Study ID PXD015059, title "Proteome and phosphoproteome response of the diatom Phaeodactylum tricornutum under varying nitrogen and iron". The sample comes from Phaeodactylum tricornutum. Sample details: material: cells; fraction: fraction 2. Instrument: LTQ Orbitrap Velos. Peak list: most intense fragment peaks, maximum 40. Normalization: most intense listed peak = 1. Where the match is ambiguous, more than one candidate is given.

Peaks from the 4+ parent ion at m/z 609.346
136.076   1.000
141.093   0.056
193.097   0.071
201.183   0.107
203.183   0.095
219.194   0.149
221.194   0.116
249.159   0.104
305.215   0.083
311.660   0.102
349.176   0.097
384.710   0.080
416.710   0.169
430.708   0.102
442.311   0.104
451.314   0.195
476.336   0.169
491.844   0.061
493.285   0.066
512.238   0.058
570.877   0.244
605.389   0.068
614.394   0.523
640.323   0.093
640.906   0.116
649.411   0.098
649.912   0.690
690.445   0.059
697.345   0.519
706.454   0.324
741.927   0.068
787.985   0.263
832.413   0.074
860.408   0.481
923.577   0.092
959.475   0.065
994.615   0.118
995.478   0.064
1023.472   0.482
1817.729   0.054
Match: [iTRAQ8plex]-STM[Oxidation]GYYIASGTVK[iTRAQ8plex]K[iTRAQ8plex] [near certain, 99%]
Calculated monoisotopic mass: 2433.3706 Da | Neutral mass: 2433.355 Da | Residues the ladder does not order: S1-T2, G10-T11
Assignments:
136.076   1.000 "imm Y"
141.093   0.056 "unknown"
193.097   0.071 "unknown"
201.183   0.107 "unknown"
203.183   0.095 "unknown"
219.194   0.149 "unknown"
221.194   0.116 "unknown"
249.159   0.104 "unknown"
305.215   0.083 "whole tag"
311.660   0.102 "unknown"
349.176   0.097 "unknown"
384.710   0.080 "unknown"
416.710   0.169 "unknown"
430.708   0.102 "unknown"
442.311   0.104 "y2^2+"
451.314   0.195 "y1"
476.336   0.169 "unknown"
491.844   0.061 "y3^2+"
493.285   0.066 "b2"
512.238   0.058 "unknown"
570.877   0.244 "y5^2+"
605.389   0.068 "y6-H2O^2+"
614.394   0.523 "y6^2+"
640.323   0.093 "b3"
640.906   0.116 "y7-H2O^2+"
649.411   0.098 "unknown"
649.912   0.690 "y7^2+"
690.445   0.059 "int GTVK[iTRAQ8plex]"
697.345   0.519 "b4"
706.454   0.324 "y8^2+"
741.927   0.068 "unknown"
787.985   0.263 "y9^2+"
832.413   0.074 "a5"
860.408   0.481 "b5"
923.577   0.092 "unknown"
959.475   0.065 "b6-CH4SO"
994.615   0.118 "unknown"
995.478   0.064 "a6"
1023.472   0.482 "b6"
1817.729   0.054 "unknown"